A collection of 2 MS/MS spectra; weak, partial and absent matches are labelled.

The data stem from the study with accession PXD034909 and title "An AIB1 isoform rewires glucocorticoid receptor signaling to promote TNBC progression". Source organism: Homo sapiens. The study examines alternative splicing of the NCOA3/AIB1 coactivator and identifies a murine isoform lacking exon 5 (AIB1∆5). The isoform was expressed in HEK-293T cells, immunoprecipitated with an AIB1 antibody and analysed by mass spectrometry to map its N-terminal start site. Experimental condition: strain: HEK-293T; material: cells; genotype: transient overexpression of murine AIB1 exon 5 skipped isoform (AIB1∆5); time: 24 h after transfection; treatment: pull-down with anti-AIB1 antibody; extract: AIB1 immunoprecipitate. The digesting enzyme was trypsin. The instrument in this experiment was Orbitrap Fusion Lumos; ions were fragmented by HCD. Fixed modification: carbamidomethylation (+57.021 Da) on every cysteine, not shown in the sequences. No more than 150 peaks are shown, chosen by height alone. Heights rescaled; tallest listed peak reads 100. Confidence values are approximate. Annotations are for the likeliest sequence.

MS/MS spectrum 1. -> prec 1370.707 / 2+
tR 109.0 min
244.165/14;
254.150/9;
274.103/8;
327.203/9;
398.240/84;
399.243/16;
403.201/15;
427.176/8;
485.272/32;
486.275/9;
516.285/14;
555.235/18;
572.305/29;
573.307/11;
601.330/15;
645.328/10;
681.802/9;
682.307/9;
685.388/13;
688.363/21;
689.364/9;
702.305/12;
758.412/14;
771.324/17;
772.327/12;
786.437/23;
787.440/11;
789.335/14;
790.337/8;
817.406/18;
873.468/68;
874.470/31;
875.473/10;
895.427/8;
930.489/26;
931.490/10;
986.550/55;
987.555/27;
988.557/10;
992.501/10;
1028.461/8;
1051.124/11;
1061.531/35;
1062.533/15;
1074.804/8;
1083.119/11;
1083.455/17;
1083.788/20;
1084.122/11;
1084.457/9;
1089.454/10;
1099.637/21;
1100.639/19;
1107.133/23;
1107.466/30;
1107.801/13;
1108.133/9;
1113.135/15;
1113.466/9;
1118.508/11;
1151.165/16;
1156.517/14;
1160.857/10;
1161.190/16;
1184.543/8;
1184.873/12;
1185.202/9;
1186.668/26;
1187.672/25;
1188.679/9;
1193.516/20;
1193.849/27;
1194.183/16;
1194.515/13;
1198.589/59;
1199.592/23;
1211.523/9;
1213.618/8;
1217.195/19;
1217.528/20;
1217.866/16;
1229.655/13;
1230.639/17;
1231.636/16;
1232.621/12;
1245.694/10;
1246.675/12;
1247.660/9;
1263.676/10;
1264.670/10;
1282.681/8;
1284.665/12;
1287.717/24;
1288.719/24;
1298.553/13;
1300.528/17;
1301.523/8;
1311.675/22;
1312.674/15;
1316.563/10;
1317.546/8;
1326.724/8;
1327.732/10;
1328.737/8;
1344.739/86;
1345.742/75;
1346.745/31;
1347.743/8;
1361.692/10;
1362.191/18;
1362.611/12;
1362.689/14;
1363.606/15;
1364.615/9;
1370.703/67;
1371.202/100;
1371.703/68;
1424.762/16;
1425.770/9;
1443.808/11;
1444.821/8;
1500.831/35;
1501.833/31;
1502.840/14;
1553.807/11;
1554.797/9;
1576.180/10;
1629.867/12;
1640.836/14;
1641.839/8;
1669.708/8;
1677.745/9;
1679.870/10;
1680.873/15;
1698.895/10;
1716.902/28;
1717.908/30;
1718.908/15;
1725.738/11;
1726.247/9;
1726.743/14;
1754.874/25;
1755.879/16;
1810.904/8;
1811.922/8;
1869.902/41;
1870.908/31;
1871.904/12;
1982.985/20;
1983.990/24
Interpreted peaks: a(3) = 244.17; b(3)-18 = 254.15; b(4) = 403.20; b(5) = 516.29; y(5) = 601.33; y(6) = 688.36; y(6) isotope = 689.36; b(7) = 758.41; y(7) = 817.41; y(8) = 930.49; y(8) isotope = 931.49; y(9) = 1061.53; y(9) isotope = 1062.53; y(10) = 1198.59; y(10) isotope = 1199.59; y(11) = 1311.68; y(11) isotope = 1312.67; precursor-18^2+ = 1361.69; precursor-18^2+ isotope = 1362.19; precursor-18^2+ 2nd isotope = 1362.69; precursor^2+ = 1370.70; precursor^2+ isotope = 1371.20; precursor^2+ 2nd isotope = 1371.70; y(12) = 1424.76; y(12) isotope = 1425.77; y(13) = 1553.81; y(13) isotope = 1554.80; y(14) = 1640.84; y(14) isotope = 1641.84; b(15) = 1679.87; b(15) isotope = 1680.87; y(15) = 1754.87; y(15) isotope = 1755.88; b(16) = 1810.90; b(16) isotope = 1811.92; y(16) = 1869.90; y(16) isotope = 1870.91; y(16) 2nd isotope = 1871.90; y(17) = 1982.99; y(17) isotope = 1983.99
Peptide: ITGMLLEIDNSELLHMLESPESLR
Assignment confidence: 90%

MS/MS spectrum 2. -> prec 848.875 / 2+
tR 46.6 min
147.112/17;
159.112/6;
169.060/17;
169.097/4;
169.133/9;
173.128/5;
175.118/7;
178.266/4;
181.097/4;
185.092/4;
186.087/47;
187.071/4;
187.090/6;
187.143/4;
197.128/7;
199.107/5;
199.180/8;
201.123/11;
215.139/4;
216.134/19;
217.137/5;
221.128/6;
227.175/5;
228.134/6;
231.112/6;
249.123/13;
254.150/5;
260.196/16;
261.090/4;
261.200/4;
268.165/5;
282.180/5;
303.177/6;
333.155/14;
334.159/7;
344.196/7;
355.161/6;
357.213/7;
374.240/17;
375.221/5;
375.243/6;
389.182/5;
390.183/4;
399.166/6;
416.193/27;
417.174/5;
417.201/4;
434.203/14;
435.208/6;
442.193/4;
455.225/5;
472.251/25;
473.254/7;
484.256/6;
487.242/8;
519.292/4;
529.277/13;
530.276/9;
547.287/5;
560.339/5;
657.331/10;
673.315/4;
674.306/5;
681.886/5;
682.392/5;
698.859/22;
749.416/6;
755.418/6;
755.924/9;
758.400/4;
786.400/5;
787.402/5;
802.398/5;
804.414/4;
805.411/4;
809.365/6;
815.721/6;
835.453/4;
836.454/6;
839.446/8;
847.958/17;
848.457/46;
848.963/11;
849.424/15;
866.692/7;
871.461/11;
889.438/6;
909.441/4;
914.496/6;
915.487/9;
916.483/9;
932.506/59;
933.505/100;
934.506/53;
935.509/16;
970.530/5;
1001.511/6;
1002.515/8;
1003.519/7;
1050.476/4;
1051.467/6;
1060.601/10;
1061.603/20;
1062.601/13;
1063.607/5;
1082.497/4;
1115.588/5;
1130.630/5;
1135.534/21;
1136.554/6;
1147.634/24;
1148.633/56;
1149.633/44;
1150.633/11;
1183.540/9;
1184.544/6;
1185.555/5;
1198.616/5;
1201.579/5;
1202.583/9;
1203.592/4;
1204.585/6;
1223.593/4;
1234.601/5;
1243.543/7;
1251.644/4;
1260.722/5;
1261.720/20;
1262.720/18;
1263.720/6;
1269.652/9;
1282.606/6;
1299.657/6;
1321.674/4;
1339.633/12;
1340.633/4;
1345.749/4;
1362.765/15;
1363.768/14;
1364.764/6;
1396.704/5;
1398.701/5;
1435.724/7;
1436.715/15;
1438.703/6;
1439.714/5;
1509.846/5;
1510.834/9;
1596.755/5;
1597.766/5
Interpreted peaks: y(1) = 147.11; b(2) = 261.09; y(3)-18 = 357.21; y(3) = 375.22; y(4)-17 = 487.24; y(10) = 1135.53; y(11) = 1234.60
Peptide: MEDSVGCLETAEEVK
Assignment confidence: 65%